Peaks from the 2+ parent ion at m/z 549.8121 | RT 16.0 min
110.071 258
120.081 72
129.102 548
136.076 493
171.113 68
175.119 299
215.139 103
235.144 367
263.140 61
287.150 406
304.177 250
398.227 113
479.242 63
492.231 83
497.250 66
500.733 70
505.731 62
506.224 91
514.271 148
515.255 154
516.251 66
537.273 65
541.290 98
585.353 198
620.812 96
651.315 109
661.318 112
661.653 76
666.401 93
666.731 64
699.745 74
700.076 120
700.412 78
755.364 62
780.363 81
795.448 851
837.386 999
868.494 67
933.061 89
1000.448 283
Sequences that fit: {"FRPALPNQR": "highly likely"}
PTMs: none
Formula: C49H79N17O12
Calculated monoisotopic mass: 1097.6094 Da
Intensity explained: 32%
Bond coverage: 3 of 8
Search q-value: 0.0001
Protein: Type-4 uracil-DNA glycosylase (Amuc_1116, B2UR57)
Species: Akkermansia muciniphila
Annotation: 120.081 Imm-F; 175.119 y1; 287.150 b2-NH3; 304.177 b2; 398.227 y7++; 497.250 y4-NH3; 514.271 y4; 585.353 b5; 795.448 y7

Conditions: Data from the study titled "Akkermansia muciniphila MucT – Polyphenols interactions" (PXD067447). The sample was prepared from Akkermansia muciniphila ATCC BAA-835. Sample details: strain: MucT (ATCC BAA-835); material: cells; medium: basal medium; treatment: vehicle control; time: 21 h. For digestion, trypsin was used. Run on Orbitrap Exploris 480, fragmented with HCD.